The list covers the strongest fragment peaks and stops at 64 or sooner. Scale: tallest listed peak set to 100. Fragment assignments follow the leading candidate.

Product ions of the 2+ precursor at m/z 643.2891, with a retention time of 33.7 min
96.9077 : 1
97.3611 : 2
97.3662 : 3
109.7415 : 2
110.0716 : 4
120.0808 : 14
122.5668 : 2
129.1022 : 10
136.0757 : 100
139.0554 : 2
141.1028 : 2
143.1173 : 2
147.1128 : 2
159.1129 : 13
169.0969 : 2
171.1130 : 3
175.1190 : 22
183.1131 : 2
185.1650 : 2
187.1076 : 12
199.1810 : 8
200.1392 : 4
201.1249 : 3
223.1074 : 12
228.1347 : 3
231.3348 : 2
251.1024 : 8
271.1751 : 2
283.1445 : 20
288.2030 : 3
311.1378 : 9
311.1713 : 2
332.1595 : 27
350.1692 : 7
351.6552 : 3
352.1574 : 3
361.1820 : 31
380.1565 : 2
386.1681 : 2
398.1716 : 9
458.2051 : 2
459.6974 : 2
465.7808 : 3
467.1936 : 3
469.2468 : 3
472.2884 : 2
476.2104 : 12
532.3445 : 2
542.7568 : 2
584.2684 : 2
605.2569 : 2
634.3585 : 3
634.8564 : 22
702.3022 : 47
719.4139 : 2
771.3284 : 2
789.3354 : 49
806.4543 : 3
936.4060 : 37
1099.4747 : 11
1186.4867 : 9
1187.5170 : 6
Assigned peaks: 136.0757 [immonium Y], 789.3354 [y7], 702.3022 [y6], 936.4060 [y8], 361.1820 [y3], 332.1595 [b3-H2O], 175.1190 [y1], 283.1445 [int YF-CO], 120.0808 [immonium F], 159.1129 [a2], 187.1076 [b2], 476.2104 [y4], 223.1074 [int SY-CO], 1099.4747 [y9], 311.1378 [int YF], 1186.4867 [y10], 398.1716 [int SYF], 251.1024 [int SY], 350.1692 [b3], 351.6552 [y6++], 386.1681 [y7-H2O++], 605.2569 [y5], 380.1565 [int SYF-H2O], 771.3284 [y7-H2O], 458.2051 [y4-H2O], 169.0969 [b2-H2O], 584.2684 [b5], 459.6974 [y8-H2O++]
Proposed sequence: VSYFSPEN[Deamidated]GER (0.99)
Chemical formula: C56H80N14O21
Monoisotopic mass: 1284.5622 Da
Precursor error: +1.1 ppm
Intensity explained: 80%
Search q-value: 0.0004
Neutral mass: 1284.564 Da

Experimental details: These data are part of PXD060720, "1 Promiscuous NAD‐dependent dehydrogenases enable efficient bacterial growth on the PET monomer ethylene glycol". The sample is from Paracoccus denitrificans SD1. Experimental condition: material: cells. Proteins were proteolysed with trypsin. Fragmentation: HCD; instrument: Orbitrap Exploris 480.